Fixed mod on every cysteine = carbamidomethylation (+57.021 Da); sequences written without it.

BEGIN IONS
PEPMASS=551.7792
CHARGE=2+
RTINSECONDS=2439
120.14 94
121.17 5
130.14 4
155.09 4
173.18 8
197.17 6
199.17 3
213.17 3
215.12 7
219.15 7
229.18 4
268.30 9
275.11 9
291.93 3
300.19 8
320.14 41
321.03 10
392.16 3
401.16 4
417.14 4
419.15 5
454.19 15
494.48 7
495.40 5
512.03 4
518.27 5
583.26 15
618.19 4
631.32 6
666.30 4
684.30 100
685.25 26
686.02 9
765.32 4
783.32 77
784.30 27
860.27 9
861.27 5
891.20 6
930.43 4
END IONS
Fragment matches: y2 +LK(+8) (268.30); y4 +GE (454.19); y5 +E (583.26); y6 +T (684.30); y7 +V (783.32); y7++ (392.16); y9++ +GF (494.48); b2 +DG (173.18); b3 +F (320.14); b4 +V (419.15); y6-H2O (666.30); y7-H2O (765.32); b4-H2O (401.16); b6-H2O (631.32); imm. F (120.14); y6 isotope (685.25); y7 isotope (784.30)
Putative IDs:
1. DGFVTEGELK(+8) (prob. 0.99)
PTMs: a heavy SILAC label on K10; Theoretical neutral mass: 1101.5434 Da; Mass error: +0.4 ppm; Intensity explained: 78%; Bonds covered: 7 of 9; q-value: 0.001; Order taken from the database: G7-E8, L9-K10

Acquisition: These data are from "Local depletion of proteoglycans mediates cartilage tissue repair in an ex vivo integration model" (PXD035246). Source species: Sus scrofa domesticus. Experimental condition: material: articular cartilage explant; medium: SILAC DMEM with 10% dialyzed FBS, heavy arginine and lysine. Enzyme: trypsin. Spectra from Orbitrap Fusion Lumos, fragmentation method HCD. The fragment scans are low resolution (about ±0.5 m/z).